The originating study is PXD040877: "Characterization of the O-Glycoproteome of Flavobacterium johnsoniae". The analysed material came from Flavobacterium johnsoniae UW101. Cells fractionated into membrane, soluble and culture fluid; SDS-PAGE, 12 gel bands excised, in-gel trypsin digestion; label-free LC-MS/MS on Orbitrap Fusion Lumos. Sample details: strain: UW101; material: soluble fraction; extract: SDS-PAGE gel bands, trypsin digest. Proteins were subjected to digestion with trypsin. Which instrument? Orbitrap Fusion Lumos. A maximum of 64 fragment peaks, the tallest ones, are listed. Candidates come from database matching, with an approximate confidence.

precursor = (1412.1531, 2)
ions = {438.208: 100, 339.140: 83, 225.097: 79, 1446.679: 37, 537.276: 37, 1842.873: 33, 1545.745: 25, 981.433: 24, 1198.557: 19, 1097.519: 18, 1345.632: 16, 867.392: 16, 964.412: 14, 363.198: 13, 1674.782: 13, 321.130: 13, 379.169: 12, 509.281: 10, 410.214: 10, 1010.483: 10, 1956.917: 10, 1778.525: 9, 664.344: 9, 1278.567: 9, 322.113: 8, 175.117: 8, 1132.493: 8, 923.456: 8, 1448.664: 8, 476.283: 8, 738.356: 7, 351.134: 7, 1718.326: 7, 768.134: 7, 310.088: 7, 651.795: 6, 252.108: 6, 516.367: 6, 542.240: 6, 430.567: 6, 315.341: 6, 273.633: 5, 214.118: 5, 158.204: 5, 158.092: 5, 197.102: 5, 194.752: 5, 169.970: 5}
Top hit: SHNVVSNENPAEVTFTSSGTTGMITSR (confidence 99%)
PTMs: none | Formula: C116H187N35O45S | Precursor error: -7.9 ppm | Matched intensity: 86% | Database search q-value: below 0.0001 | Species: Flavobacterium johnsoniae
Matched peaks:
mz,ion
175.117,y1+
363.198,y3+
476.283,y4+
664.344,y6+
923.456,y9+
1010.483,y10+
1097.519,y11+
1198.557,y12+
1345.632,y13+
1446.679,y14+
1545.745,y15+
1674.782,y16+
1842.873,y18+
1956.917,y19+
225.097,b2+
339.140,b3+
438.208,b4+
537.276,b5+
738.356,b7+
867.392,b8+
981.433,b9+
1278.567,b12+
158.092,y1-NH3+
321.130,b3-H2O+
322.113,b3-NH3+
964.412,b9-NH3+
1132.493,b11-NH3+
197.102,a2+
410.214,a4+
509.281,a5+
214.118,internal NV
252.108,internal HN